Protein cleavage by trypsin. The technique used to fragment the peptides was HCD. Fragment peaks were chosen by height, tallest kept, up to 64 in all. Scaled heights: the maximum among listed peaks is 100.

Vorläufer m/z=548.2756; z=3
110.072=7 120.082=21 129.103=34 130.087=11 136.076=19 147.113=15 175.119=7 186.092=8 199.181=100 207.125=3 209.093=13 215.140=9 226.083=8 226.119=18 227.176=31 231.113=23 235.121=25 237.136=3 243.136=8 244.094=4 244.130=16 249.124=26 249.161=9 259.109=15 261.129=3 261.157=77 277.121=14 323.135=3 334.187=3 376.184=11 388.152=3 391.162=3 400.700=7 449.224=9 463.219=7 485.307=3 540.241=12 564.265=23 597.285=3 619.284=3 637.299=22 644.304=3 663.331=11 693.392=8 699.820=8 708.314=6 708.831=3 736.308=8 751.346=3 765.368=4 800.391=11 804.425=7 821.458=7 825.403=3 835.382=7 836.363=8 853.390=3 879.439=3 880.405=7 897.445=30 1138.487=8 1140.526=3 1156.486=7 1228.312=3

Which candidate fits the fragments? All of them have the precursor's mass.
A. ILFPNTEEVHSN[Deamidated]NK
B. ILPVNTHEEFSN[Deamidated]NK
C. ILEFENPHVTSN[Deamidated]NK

Candidate C: ILEFENPHVTSN[Deamidated]NK. Matching the b and y ions to the spectrum gives 7 for A, 7 for B and 15 for C.

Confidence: 95%
Peak labels: 199.18 -> a2 | 261.16 -> y2 | 129.10 -> y1-H2O | 227.18 -> b2 | 897.45 -> y8 | 249.12 -> int(EF-CO) | 235.12 -> int(PH) | 564.27 -> y5 | 637.30 -> int(PHVTSN[Deamidated]) | 120.08 -> Imm-F | 244.13 -> y2-NH3 | 147.11 -> y1 | 259.11 -> int(EF-H2O) | 277.12 -> int(EF) | 663.33 -> y6 | 130.09 -> y1-NH3 | 376.18 -> y3 | 800.39 -> y7 | 449.22 -> y8++ | 215.14 -> int(LE-CO) | 226.08 -> int(EN-H2O) | 243.14 -> int(LE) | 699.82 -> y12-H2O++ | 110.07 -> Imm-H | 400.70 -> y7++ | 463.22 -> y4 | 244.09 -> int(EN) | 765.37 -> y13++ | 207.13 -> int(PH-CO) | 708.83 -> y12++ | 879.44 -> y8-H2O | 1140.53 -> y10 | 237.14 -> int(HV) | 334.19 -> int(PHV) | 644.30 -> y11++ | 391.16 -> int(FEN)